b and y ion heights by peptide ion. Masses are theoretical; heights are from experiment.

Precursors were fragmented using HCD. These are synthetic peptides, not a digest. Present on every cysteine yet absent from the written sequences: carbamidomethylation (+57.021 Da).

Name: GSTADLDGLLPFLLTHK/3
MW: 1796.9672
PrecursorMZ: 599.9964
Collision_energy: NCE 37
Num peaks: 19
145.061 70 b2
147.113 50 y1
246.108 30 b3
284.172 260 y2
379.732 10 y6²⁺
385.219 270 y3
428.258 320 y7²⁺
432.173 10 b5
484.800 30 y8²⁺
498.303 180 y4
611.388 250 y5
717.305 30 b8
758.456 190 y6
830.389 20 b9
855.509 999 y7
968.593 150 y8
1081.677 20 y9
1138.698 50 y10
1253.725 60 y11

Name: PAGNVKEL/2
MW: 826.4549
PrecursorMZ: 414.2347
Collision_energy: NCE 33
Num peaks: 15
132.102 320 y1
169.097 589 b2
226.119 340 b3
261.145 50 y2
284.166 40 b6²⁺
340.162 999 b4
348.687 260 b7²⁺
389.239 659 y3
439.230 599 b5
488.308 110 y4
567.325 100 b6
602.351 30 y5
659.372 260 y6
696.367 50 b7
730.409 450 y7

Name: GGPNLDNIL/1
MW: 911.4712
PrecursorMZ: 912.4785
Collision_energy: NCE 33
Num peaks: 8
212.103 999 b3
245.186 50 y2
326.146 430 b4
439.230 659 b5
554.257 869 b6
668.300 130 b7
781.384 240 b8
798.436 80 y7

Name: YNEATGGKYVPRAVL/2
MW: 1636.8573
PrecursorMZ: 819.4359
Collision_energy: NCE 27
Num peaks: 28
231.170 20 y2
278.114 370 b2
407.156 350 b3
458.309 40 y4
478.193 140 b4
530.319 50 y10²⁺
555.361 999 y5
579.241 80 b5
580.843 220 y11²⁺
616.362 420 y12²⁺
636.262 30 b6
654.430 280 y6
668.836 120 b12²⁺
680.883 460 y13²⁺
693.284 30 b7
704.354 120 b13²⁺
737.904 290 y14²⁺
753.889 430 b14²⁺
817.493 629 y7
821.379 100 b8
945.588 130 y8
984.442 170 b9
1002.609 230 y9
1059.631 709 y10
1083.510 340 b10
1160.679 529 y11
1231.716 240 y12
1360.758 150 y13

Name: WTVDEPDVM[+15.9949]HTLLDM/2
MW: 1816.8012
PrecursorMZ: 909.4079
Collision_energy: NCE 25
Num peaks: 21
150.058 90 y1
265.085 202 y2
288.134 550 b2
378.169 112 y3
502.230 348 b4
594.275 79 y10²⁺
631.272 415 b5
664.285 45 b11²⁺
720.827 101 b12²⁺
729.360 180 y6
765.844 112 y13²⁺
777.369 180 b13²⁺
834.882 281 b14²⁺
876.395 146 y7
975.464 112 y8
1090.491 101 y9
1187.543 999 y10
1316.586 135 y11
1431.613 314 y12
1530.682 213 y13
1631.729 56 y14

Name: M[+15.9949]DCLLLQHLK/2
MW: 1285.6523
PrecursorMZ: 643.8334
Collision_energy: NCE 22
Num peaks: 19
147.113 360 y1
260.197 230 y2
263.070 380 b2
397.256 360 y3
423.100 390 b3
512.802 460 y8²⁺
514.239 140 b8²⁺
525.314 430 y4
536.184 280 b4
638.398 999 y5
649.268 509 b5
751.482 699 y6
762.352 240 b6
864.567 350 y7
890.411 170 b7
1024.597 420 y8
1027.470 180 b8
1139.624 100 y9
1140.554 280 b9

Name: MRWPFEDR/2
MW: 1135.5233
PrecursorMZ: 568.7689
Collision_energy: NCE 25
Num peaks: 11
175.119 829 y1
288.149 280 b2
290.146 999 y2
425.198 60 y6²⁺
474.228 110 b3
503.249 40 y7²⁺
663.310 260 y5
718.349 50 b5
847.392 729 b6
849.389 390 y6
962.419 729 b7

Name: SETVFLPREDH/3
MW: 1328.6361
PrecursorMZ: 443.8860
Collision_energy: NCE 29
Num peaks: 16
156.077 220 y1
217.082 709 b2
271.104 60 y2
318.130 100 b3
327.154 280 y5²⁺
383.696 260 y6²⁺
400.146 10 y3
457.230 839 y7²⁺
506.764 310 y8²⁺
556.247 30 y4
557.288 320 y9²⁺
621.809 20 y10²⁺
653.300 999 y5
766.384 300 y6
913.453 679 y7
1012.521 20 y8

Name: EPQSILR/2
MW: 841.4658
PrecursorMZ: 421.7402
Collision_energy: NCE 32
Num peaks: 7
175.119 460 y1
288.203 689 y2
357.219 120 y6²⁺
401.287 320 y3
488.319 999 y4
616.378 559 y5
713.430 20 y6